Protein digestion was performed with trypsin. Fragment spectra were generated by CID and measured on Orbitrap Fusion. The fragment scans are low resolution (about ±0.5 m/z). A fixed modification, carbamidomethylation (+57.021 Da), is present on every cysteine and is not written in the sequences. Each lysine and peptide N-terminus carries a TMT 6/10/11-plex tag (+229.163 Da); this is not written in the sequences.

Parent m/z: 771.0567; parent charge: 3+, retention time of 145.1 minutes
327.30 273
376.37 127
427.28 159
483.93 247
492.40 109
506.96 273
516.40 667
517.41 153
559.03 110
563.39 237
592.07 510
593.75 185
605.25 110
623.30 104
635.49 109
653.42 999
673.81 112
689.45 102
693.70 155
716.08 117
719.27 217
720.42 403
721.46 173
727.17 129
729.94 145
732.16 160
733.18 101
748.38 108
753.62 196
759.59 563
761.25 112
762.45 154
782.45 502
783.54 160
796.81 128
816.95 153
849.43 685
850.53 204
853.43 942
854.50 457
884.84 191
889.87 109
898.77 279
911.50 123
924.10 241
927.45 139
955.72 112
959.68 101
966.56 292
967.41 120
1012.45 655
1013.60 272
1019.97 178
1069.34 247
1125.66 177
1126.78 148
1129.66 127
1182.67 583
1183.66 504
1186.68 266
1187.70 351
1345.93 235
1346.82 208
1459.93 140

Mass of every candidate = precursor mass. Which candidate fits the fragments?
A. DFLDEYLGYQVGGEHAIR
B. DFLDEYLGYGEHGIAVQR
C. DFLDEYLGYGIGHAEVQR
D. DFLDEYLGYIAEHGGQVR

Candidate D, DFLDEYLGYIAEHGGQVR. The b and y ions that match come to 17 for A, 18 for B, 18 for C and 26 for D.

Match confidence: 0.99
Labelled peaks:
516.40 y5
653.42 y6
327.30 y6++
782.45 y7
853.43 y8
427.28 y8++
966.56 y9
483.93 y9++
1129.66 y10
1186.68 y11
593.75 y11++
732.16 y13++
492.40 b2
720.42 b4
849.43 b5
1012.45 b6
1125.66 b7
1182.67 b8
592.07 b8++
729.94 b10++
898.77 b13++
955.72 b15++
1069.34 b17++
517.41 y5 13C
721.46 b4 13C
783.54 y7 13C
850.53 b5 13C
854.50 y8 13C
967.41 y9 13C
1013.60 b6 13C
1126.78 b7 13C
1183.66 b8 13C